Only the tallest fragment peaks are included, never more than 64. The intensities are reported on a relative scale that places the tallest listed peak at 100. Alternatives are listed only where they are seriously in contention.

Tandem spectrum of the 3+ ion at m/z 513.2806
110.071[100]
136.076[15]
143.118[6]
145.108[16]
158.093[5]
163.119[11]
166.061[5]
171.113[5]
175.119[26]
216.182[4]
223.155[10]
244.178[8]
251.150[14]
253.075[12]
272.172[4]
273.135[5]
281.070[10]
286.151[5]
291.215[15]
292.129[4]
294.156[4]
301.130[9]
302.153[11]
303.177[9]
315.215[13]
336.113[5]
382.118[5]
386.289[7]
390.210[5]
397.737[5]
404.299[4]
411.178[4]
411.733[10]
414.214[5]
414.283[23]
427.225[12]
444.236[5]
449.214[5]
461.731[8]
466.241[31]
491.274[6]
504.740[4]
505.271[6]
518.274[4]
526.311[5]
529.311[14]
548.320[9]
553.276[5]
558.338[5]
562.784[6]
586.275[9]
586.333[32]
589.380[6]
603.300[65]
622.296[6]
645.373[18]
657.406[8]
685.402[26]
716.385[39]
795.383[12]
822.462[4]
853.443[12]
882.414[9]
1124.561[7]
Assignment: [iTRAQ4plex]-VAVN[Deamidated]GVHLHYQR [firm]
Theoretical neutral mass: 1536.8283 Da
Precursor mass error: -5.4 ppm
Explained intensity: 77%
Bonds covered: 11 of 11
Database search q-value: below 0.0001
Protein: Serine hydrolase BPHL (Bphl, Q8R164)
Species: Mus musculus
Neutral mass: 1536.820 Da
Identified fragments: 110.07 -> immonium H; 136.08 -> immonium Y; 143.12 -> internal AV-CO; 145.11 -> whole tag; 158.09 -> y(1)-NH3; 171.11 -> internal AV; 175.12 -> y(1); 216.18 -> a(1); 223.16 -> internal HL-CO; 244.18 -> b(1); 251.15 -> internal HL; 273.14 -> internal HY-CO; 286.15 -> y(2)-NH3; 292.13 -> internal YQ; 294.16 -> internal GVH; 301.13 -> internal HY; 302.15 -> y(4)^2; 303.18 -> y(2); 315.22 -> b(2); 386.29 -> a(3); 411.73 -> b(7)^2; 414.21 -> internal LHY; 414.28 -> b(3); 427.23 -> y(6)^2; 449.21 -> y(3)-NH3; 466.24 -> y(3); 505.27 -> y(8)^2; 529.31 -> b(4); 558.34 -> a(5); 562.78 -> y(9)^2; 586.28 -> y(4)-NH3; 586.33 -> b(5); 603.30 -> y(4); 657.41 -> a(6); 685.40 -> b(6); 716.39 -> y(5); 822.46 -> b(7); 853.44 -> y(6); 1124.56 -> y(9)

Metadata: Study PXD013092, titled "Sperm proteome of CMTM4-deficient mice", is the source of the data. The sample was taken from Mus musculus. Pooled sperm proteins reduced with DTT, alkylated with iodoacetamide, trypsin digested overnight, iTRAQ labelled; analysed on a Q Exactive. Sample details: material: sperm; itraq mix: Cmtm4 knockout and wild type. Proteolytic enzyme: trypsin. The spectra were recorded on Q Exactive.